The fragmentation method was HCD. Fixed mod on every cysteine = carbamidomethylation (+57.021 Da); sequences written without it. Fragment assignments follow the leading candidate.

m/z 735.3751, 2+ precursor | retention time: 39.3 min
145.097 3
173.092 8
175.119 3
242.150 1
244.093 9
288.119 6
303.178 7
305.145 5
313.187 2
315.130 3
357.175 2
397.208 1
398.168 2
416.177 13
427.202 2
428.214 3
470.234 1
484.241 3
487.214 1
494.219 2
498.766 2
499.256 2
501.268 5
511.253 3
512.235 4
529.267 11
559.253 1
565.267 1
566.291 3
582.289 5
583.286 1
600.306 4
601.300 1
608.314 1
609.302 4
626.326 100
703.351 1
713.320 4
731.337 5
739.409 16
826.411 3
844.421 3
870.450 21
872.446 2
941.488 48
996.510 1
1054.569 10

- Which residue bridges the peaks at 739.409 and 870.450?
  gap=131.041; residue=methionine (M); residue mass=131.040

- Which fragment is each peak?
  y1 +R 175.12, y2 +Q 303.18, y5 +PPE 626.33, y6 +L 739.41, y7 +M 870.45, y9 +IA 1054.57, b2 +TA 173.09, b3 +D 288.12, b4 +Q 416.18, b5 +I 529.27, b7 +AM 731.34, b8 +L 844.42, y5-H2O 608.31, y5-NH3 609.30, b4-H2O 398.17, b5-H2O 511.25, b5-NH3 512.24, b6-H2O 582.29, b8-H2O 826.41, a2 145.10, a5 501.27, internal QI 242.15, internal DQ 244.09, internal QIA 313.19, internal ADQ 315.13, internal DQI 357.18, internal ADQI 428.21

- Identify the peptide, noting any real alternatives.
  {"TADQIAMLPPEQR": "confident"}

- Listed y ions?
  y1, y2, y5, y6, y7 and y9.

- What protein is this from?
  Cleavage stimulation factor subunit 2 (CSTF2, P33240), residues 548 to 560; number of other genes with the same peptide: 1.

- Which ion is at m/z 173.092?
  It is b2 at m/z 173.092: the first 2 residues (TA), charge 1+.